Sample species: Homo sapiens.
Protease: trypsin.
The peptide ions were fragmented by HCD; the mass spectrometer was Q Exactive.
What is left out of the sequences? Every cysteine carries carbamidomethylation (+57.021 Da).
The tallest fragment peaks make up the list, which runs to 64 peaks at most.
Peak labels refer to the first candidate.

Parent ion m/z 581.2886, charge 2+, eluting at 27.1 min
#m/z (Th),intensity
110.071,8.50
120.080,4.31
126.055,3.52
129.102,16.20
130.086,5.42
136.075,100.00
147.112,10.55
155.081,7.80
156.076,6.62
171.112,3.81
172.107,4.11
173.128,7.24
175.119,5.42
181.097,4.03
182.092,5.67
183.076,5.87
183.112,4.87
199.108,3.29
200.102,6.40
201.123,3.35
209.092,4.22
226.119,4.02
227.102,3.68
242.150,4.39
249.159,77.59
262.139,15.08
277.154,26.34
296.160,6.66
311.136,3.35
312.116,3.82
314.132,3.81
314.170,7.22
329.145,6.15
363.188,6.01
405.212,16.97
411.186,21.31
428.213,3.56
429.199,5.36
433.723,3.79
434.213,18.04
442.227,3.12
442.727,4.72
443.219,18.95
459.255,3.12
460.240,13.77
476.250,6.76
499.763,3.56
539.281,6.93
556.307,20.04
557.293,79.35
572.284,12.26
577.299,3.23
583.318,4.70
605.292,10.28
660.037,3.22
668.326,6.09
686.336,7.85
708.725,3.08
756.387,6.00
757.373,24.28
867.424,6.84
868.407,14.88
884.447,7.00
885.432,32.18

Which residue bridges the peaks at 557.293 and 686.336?
Between the peaks lies a gap of 129.043, matching glutamate (E), for which the residue mass is 129.043.

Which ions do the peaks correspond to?
147.11 y1 +K | 262.14 y2 +N[Deamidated] | 363.19 y3 +T | 460.24 y4 +P | 557.29 y5 +P | 686.34 y6 +E | 757.37 y7 +A | 885.43 y8 +Q | 443.22 y8++ | 499.76 y9++ +I | 277.15 b2 +YI | 405.21 b3 +Q | 476.25 b4 +A | 605.29 b5 +E | 129.10 y1-H2O | 130.09 y1-NH3 | 442.23 y4-H2O | 539.28 y5-H2O | 668.33 y6-H2O | 867.42 y8-H2O | 868.41 y8-NH3 | 434.21 y8-H2O++ | 249.16 a2 | 577.30 a5 | 572.28 p-H2O++ | 171.11 PT-CO internal | 172.11 QA-CO internal | 181.10 PT-H2O internal | 199.11 PT internal | 200.10 QA internal | 209.09 EP-H2O internal | 227.10 EP internal | 242.15 IQ internal | 296.16 PPT internal | 311.14 QAE-H2O internal | 314.13 PTN[Deamidated] internal | 329.15 QAE internal | 411.19 PPTN[Deamidated] internal | 136.08 Y immonium

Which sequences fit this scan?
{"YIQAEPPTN[Deamidated]K": "confident, 99%"}

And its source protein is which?
SWI/SNF complex subunit SMARCC2 (SMARCC2, Q8TAQ2), residues 38 to 47.

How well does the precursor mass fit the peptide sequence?
Computed m/z 581.2930, giving -7.5 ppm error.